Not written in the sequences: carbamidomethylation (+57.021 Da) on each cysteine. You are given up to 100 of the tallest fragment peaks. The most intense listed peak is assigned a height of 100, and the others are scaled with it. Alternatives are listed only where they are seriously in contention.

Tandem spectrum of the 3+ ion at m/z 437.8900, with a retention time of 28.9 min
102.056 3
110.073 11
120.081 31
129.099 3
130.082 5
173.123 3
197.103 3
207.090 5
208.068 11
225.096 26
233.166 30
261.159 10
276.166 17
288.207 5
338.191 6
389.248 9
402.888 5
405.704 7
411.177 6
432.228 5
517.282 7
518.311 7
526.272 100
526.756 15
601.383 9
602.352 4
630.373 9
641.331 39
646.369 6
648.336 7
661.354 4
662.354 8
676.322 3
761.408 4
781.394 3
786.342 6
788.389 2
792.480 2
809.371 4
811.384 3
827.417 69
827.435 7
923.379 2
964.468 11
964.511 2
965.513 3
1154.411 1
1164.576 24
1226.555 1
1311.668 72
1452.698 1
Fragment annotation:
mz,ion
276.166,y2
389.248,y3
641.331,y5
827.417,y6
964.468,y7
1164.576,y9
261.159,b2
786.342,b6
405.704,y6-NH3^2
233.166,a2
197.103,internal-SH-CO
225.096,internal-SH
411.177,internal-SHW
110.073,imm(H)
120.081,imm(F)
Likeliest peptide: FLSHWDHITR
Confidence: 0.99
Intensity explained: 47% | Backbone bonds with an ion: 8 of 9 | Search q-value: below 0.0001 | Residues whose order the peaks leave open: T9-R10

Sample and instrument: Digestion protease: trypsin.